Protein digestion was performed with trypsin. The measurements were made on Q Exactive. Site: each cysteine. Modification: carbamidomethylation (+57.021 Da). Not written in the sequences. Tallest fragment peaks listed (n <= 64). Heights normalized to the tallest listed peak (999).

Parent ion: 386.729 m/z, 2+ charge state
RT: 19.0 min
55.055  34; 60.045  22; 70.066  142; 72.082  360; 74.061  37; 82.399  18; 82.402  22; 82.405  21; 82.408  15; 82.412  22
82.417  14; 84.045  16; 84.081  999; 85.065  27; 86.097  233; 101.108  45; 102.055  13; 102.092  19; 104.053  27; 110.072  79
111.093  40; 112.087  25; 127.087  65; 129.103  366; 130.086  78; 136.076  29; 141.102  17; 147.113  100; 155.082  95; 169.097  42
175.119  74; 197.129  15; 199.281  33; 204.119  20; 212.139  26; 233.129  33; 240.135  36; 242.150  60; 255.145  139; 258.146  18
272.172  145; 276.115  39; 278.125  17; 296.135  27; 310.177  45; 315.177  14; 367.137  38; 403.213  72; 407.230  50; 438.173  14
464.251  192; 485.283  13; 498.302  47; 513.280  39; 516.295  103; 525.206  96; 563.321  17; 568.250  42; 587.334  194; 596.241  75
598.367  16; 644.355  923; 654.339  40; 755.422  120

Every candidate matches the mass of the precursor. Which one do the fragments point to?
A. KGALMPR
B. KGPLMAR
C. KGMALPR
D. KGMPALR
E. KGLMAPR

A; KGALMPR.

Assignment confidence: high
Assignments: 70.066 [P immonium]; 84.081 [K-NH3 immonium]; 86.097 [L/I immonium]; 101.108 [a1]; 104.053 [M immonium]; 112.087 [R-NH3 immonium]; 169.097 [b2-NH3]; 175.119 [y1]; 240.135 [b3-NH3]; 242.150 [int(GAL)]; 255.145 [y2-NH3]; 272.172 [y2]; 403.213 [y3]; 516.295 [y4]; 587.334 [y5]; 644.355 [y6]
Probable second peptide in the scan: SAHNDAVGPYK [z=3] - 147.113 [y1]; 296.135 [b3]; 310.177 [y2]; 407.230 [y3]; 464.251 [y4]; 525.206 [b5]; 563.321 [y5]; 596.241 [b6]